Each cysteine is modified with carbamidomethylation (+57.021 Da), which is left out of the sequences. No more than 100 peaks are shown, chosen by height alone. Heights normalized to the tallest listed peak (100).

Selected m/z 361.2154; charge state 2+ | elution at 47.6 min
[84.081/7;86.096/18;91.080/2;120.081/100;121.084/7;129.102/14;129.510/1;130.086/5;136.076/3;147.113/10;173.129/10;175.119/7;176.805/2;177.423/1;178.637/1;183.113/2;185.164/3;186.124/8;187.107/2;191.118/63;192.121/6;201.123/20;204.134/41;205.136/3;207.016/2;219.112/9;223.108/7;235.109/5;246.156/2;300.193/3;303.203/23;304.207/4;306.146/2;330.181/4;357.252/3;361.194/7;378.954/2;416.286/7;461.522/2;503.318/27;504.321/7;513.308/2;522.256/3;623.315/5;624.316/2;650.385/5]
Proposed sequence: AFSLVGK
Confidence in the match: 0.99
Mods: none | Chemical formula: C34H56N8O9 | Error: -1.1 ppm | Share of listed intensity explained: 87% | Species: Cupriavidus metallidurans | Precursor neutral mass: 720.416 Da | Stretches of unproven order: none
Peak annotations: 84.081: Imm-K-NH3; 86.096: Imm-L/I; 120.081: Imm-F; 121.084: Imm-F M+1; 129.102: y1-H2O; 130.086: y1-NH3; 147.113: y1; 173.129: internal SL-CO; 183.113: internal SL-H2O; 186.124: y2-H2O; 187.107: y2-NH3; 191.118: a2; 192.121: a2 M+1; 201.123: internal SL; 204.134: y2; 205.136: y2 M+1; 219.112: b2; 235.109: internal FS; 300.193: internal SLV; 303.203: y3; 304.207: y3 M+1; 306.146: b3; 416.286: y4; 503.318: y5; 504.321: y5 M+1; 650.385: y6

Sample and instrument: The sample was prepared from Cupriavidus metallidurans CH34. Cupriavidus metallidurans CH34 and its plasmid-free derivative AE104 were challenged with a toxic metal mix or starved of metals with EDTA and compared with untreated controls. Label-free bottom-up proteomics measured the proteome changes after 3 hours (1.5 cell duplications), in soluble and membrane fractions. The proteins had been digested by trypsin. MS instrument: Orbitrap Exploris 480 | fragmentation: HCD.